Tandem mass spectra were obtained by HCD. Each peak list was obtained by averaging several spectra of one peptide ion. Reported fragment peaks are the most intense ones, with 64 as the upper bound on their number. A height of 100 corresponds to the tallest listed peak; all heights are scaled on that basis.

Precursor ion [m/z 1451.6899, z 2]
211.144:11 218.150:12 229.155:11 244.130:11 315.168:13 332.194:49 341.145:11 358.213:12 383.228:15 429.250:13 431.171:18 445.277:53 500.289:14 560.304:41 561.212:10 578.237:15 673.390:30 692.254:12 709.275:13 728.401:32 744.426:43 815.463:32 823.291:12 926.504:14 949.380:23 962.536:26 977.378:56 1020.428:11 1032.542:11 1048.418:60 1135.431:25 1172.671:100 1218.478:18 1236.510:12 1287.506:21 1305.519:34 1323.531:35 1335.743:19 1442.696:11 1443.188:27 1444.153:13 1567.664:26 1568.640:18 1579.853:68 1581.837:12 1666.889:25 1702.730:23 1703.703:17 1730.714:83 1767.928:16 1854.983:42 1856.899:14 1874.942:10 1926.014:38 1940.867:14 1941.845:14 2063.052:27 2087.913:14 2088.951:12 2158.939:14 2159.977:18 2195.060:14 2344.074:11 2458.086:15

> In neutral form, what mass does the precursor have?
M = (m/z − 1.00728) × 2 = 2901.365 Da.

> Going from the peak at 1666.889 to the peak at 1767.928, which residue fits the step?
Delta = 101.039; match: threonine (T) (residue mass 101.048).

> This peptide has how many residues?
26 amino acid residues.

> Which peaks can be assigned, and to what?
mz,ion
218.150,y(2) +AK
332.194,y(3) +N
445.277,y(4) +I
560.304,y(5) +D
673.390,y(6) +L
744.426,y(7) +A
815.463,y(8) +A
962.536,y(9) +F
1172.671,y(11) +PL
1335.743,y(12) +Y
1579.853,y(14) +PF
1666.889,y(15) +S
1767.928,y(16) +T
1854.983,y(17) +S
1926.014,y(18) +A
2063.052,y(19) +H
431.171,b(4)
578.237,b(5) +F
709.275,b(6) +M
977.378,b(8) +MH
1048.418,b(9) +A
1135.431,b(10) +S
1236.510,b(11) +T
1323.531,b(12) +S
1567.664,b(14) +PF
1730.714,b(15) +Y
1940.867,b(17) +PL
2087.913,b(18) +F
2158.939,b(19) +A
2458.086,b(22) +ALD
315.168,y(3)-NH3
561.212,b(5)-NH3
692.254,b(6)-NH3
823.291,b(7)-NH3
1218.478,b(11)-H2O
1305.519,b(12)-H2O
949.380,a(8)
1020.428,a(9)
1702.730,a(15)
1442.696,p-H2O²⁺
1443.188,p-NH3²⁺
211.144,internal PL
358.213,internal PLF
429.250,internal PLFA
500.289,internal PLFAA
1941.845,b(17) iso1
2159.977,b(19) iso1

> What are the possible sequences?
MNNAFMMHASTSPFYPLFAALDINAK (confidence 0.99)

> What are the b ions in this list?
b4, b5, b6, b8, b9, b10, b11, b12, b14, b15, b17, b18, b19 and b22.

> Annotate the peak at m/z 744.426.
mz=744.426; ion=y(7); description=the last 7 residues (ALDINAK), charge 1+

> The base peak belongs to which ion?
Peak m/z 1172.671 -> y(11): the last 11 residues (PLFAALDINAK), charge 1+.

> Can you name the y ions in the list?
y2, y3, y4, y5, y6, y7, y8, y9, y11, y12, y14, y15, y16, y17, y18 and y19.